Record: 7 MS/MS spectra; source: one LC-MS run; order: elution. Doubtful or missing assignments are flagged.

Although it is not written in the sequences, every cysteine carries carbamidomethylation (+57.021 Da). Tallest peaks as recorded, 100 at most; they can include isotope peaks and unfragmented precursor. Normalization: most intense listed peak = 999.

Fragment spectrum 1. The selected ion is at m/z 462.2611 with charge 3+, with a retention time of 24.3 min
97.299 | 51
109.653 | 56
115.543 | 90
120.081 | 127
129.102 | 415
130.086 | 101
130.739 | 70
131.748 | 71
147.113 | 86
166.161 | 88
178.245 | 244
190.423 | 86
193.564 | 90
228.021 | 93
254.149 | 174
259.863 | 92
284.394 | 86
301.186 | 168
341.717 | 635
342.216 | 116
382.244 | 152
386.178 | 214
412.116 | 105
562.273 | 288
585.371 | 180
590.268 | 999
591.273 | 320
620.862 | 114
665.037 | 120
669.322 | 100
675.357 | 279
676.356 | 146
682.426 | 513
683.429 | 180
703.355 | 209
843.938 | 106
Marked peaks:
120.081	imm. F
129.102	y1-H2O
130.086	y1-NH3
147.113	y1
254.149	internal PGV
301.186	y3
341.717	y7++
342.216	y7++ 13C
382.244	internal PGVK
386.178	b3
562.273	a5
585.371	y6
590.268	b5
591.273	b5 13C
675.357	a6
676.356	a6 13C
682.426	y7
683.429	y7 13C
703.355	b6
Leading candidate: RNN(deam)GFIPGVKPGK 85%; else RN(deam)NGFIPGVKPGK 10%
Same sequence; the site is what is uncertain.

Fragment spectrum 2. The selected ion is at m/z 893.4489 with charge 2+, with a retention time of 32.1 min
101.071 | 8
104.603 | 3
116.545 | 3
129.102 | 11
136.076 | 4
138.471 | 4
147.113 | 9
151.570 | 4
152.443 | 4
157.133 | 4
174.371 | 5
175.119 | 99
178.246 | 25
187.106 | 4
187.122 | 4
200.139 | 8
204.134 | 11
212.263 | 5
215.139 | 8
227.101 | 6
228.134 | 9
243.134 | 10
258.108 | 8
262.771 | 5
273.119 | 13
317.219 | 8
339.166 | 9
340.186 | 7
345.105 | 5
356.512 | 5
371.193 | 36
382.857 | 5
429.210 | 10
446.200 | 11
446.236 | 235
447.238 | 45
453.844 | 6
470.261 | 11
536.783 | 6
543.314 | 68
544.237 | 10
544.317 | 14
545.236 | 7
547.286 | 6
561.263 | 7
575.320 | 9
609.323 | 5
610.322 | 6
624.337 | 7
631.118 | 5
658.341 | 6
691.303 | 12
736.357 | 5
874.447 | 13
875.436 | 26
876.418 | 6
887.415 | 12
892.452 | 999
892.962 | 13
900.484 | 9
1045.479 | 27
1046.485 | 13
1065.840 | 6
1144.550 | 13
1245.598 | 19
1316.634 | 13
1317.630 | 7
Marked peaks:
101.071	imm. Q
129.102	y1-H2O
147.113	y1
187.106	y2-NH3
204.134	y2
215.139	a2
243.134	b2
273.119	internal SAN
317.219	y3
340.186	internal PEI
345.105	internal NN(deam)D
371.193	b3
470.261	b4
543.314	y5
544.317	y5 13C
624.337	b6-H2O
658.341	y6
887.415	y8
1045.479	y10
1046.485	y10 13C
1144.550	y11
1245.598	y12
1316.634	y13
1317.630	y13 13C
Leading candidate: IEQVATVSANN(deam)DPEIGK 55%; else IEQVATVSAN(deam)NDPEIGK 40%
Same sequence; the site is what is uncertain.

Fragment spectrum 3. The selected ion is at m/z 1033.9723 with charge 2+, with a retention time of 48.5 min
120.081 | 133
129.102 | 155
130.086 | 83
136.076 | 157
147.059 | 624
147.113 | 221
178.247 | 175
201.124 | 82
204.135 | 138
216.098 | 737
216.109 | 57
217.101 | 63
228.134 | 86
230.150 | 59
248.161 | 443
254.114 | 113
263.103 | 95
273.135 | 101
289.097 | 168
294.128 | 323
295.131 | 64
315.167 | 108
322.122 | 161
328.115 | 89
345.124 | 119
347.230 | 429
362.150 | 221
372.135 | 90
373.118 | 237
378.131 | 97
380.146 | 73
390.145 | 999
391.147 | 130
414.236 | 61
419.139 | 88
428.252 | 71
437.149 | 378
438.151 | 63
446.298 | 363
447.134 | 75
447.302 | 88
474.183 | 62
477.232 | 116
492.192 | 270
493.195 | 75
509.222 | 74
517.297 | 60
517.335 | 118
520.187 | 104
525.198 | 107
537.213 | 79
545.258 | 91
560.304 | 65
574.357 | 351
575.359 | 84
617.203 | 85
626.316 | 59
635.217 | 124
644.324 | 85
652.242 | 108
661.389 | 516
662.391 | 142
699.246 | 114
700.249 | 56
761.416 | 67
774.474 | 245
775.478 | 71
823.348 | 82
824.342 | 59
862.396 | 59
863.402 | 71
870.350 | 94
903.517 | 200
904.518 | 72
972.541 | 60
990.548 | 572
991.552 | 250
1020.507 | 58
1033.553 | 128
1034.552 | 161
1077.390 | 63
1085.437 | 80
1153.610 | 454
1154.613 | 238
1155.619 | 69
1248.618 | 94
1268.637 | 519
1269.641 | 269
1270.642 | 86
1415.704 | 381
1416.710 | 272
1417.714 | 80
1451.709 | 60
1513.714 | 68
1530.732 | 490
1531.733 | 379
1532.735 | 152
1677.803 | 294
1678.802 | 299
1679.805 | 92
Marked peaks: no ion series assigned
Leading candidate: none found

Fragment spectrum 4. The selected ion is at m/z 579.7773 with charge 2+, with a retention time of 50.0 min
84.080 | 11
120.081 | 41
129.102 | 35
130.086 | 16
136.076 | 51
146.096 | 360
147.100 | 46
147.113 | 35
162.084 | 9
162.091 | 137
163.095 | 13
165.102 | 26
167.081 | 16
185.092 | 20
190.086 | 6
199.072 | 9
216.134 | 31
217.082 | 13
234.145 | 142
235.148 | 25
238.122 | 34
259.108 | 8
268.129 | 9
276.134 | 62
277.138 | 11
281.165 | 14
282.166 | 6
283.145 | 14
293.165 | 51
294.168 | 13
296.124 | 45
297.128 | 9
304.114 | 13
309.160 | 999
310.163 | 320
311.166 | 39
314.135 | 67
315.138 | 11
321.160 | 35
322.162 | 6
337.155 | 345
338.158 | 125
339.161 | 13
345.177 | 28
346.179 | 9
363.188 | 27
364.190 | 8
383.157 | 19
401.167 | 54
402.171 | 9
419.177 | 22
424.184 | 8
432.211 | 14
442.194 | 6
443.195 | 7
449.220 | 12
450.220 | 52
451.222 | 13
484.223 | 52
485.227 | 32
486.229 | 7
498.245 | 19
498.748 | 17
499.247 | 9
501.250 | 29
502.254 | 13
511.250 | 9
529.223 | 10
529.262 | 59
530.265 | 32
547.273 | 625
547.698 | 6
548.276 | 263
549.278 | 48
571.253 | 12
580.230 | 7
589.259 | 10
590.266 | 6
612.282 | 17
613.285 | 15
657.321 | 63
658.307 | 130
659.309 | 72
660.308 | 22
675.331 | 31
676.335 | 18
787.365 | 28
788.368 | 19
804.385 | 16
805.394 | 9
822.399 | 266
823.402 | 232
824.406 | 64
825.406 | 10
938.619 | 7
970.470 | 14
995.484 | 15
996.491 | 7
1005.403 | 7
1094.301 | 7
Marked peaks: no ion series assigned
Leading candidate: unidentified

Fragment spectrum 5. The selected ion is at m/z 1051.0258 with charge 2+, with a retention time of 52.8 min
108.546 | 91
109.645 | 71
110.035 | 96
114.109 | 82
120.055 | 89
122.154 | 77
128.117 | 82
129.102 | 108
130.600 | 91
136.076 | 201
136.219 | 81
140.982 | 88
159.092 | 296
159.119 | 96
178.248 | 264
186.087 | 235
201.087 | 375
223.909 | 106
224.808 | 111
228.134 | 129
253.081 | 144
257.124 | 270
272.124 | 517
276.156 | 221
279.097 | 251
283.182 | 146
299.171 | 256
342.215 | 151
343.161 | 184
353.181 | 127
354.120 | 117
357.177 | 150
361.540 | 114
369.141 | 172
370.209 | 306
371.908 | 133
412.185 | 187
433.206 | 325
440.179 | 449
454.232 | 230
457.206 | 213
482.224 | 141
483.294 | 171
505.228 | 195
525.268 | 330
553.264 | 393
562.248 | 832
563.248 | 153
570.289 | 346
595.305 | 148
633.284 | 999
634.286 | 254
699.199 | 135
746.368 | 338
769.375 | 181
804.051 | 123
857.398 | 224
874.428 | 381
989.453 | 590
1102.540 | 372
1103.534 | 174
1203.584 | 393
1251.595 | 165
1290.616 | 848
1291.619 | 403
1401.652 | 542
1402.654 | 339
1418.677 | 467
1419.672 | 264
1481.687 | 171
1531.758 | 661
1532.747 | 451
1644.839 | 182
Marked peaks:
129.102	y1-H2O
186.087	internal AN
201.087	b2
228.134	internal NL
257.124	internal AAN
272.124	b3
276.156	y2
299.171	internal ANL
343.161	b4
357.177	internal LDQ
370.209	internal AANL
440.179	b5-NH3
457.206	b5
505.228	y4
553.264	b6-NH3
562.248	y5
563.248	y5 13C
570.289	b6
633.284	y6
634.286	y6 13C
746.368	y7
857.398	y8-NH3
874.428	y8
989.453	y9
1102.540	y10
1103.534	y10 13C
1203.584	y11
1290.616	y12
1291.619	y12 13C
1401.652	y13-NH3
1402.654	y13-NH3 13C
1418.677	y13
1419.672	y13 13C
1531.758	y14
1644.839	y15
Leading candidate: AEAANLLQSTLDQLAGNDEK 99%

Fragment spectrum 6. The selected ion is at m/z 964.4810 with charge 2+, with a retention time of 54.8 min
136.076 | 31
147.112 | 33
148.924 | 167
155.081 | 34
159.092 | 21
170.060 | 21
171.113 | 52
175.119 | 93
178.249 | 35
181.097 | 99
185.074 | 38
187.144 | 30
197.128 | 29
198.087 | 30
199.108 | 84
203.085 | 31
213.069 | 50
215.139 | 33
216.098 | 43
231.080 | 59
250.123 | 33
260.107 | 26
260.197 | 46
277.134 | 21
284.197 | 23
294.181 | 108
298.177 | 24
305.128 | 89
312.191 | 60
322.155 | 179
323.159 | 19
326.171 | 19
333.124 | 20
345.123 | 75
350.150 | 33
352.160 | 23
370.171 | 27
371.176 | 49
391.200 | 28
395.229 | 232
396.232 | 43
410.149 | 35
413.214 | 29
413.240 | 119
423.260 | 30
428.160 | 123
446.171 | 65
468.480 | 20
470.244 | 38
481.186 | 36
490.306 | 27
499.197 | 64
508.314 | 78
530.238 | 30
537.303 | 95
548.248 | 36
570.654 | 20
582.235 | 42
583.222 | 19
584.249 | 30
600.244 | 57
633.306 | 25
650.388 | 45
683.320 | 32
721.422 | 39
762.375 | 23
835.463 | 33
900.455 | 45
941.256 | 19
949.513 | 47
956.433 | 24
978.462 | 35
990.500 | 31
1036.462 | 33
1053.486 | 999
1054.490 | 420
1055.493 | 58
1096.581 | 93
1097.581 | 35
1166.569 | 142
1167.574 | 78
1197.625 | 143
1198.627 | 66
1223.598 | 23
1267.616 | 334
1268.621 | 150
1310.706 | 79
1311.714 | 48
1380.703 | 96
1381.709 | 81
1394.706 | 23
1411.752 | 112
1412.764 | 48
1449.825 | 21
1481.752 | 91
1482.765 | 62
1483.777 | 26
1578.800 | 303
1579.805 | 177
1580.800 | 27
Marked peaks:
136.076	imm. Y
147.112	y1
203.085	a2
213.069	b2-H2O
231.080	b2
260.197	y2
345.123	b3
391.200	internal LNY
413.214	internal NNAL
423.260	y3
428.160	b4-H2O
446.171	b4
499.197	b5-H2O
537.303	y4
600.244	b6-H2O
650.388	y5
721.422	y6
835.463	y7
949.513	y8
1096.581	y9
1097.581	y9 13C
1197.625	y10
1198.627	y10 13C
1310.706	y11
1311.714	y11 13C
1411.752	y12
1412.764	y12 13C
Leading candidate: (ac)-GMNTATLTFNNALNYLK 85%

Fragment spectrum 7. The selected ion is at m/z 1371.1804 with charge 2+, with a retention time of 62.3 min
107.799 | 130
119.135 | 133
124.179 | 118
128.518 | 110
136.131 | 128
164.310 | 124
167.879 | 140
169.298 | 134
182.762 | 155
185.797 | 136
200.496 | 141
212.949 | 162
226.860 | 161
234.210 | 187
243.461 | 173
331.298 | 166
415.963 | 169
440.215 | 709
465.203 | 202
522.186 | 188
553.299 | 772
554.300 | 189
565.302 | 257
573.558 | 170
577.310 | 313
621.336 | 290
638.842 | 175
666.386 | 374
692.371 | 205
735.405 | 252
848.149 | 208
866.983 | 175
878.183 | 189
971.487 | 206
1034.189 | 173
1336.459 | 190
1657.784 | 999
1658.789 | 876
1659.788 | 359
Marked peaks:
440.215	b4
553.299	b5
554.300	b5 13C
621.336	y5
666.386	b6
692.371	y6
735.405	b7-H2O
971.487	b9
1657.784	y14
1658.789	y14 13C
1659.788	y14 13C2
Leading candidate: (+26)-DGLQLLSM(ox)AIPYQYVADEAPSYVR 40%

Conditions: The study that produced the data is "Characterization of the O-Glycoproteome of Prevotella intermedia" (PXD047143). Species of origin: Prevotella intermedia ATCC 25611 = DSM 20706. The sample: strain: ATCC 25611. Digestion was done with trypsin. The experiment used Orbitrap Fusion Lumos as its mass spectrometer.